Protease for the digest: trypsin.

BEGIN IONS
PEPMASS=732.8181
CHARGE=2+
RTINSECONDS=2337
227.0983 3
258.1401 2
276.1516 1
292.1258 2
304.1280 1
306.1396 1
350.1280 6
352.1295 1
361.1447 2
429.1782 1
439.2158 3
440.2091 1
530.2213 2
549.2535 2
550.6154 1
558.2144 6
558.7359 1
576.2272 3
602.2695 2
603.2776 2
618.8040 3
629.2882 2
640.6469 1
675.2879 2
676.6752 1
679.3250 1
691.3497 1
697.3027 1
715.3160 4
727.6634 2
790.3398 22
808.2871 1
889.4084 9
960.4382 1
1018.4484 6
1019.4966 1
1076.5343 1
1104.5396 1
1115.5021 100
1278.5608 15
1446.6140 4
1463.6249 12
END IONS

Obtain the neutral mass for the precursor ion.
1463.622 Da, which is the difference m/z − 1.00728 multiplied by 2.

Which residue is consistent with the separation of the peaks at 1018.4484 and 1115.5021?
Difference 97.0537, in line with proline (P) (residue mass 97.0528).

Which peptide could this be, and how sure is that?
EGYPEVGMYYEK
How sure: high, 99%

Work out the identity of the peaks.
258.1401  y(2)-H2O
276.1516  y(2)
350.1280  b(3)
352.1295  internal GMY
429.1782  b(4)-H2O
439.2158  y(3)
549.2535  y(9)-H2O^2
558.2144  b(5)-H2O
576.2272  b(5)
675.2879  b(6)
790.3398  y(6)
889.4084  y(7)
1018.4484  y(8)
1115.5021  y(9)
1278.5608  y(10)

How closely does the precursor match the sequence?
The error is -4.3 ppm, given a calculated m/z of 732.8212.

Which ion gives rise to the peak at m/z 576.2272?
Identity of m/z 576.2272: b(5) - the first 5 residues (EGYPE), charge 1+.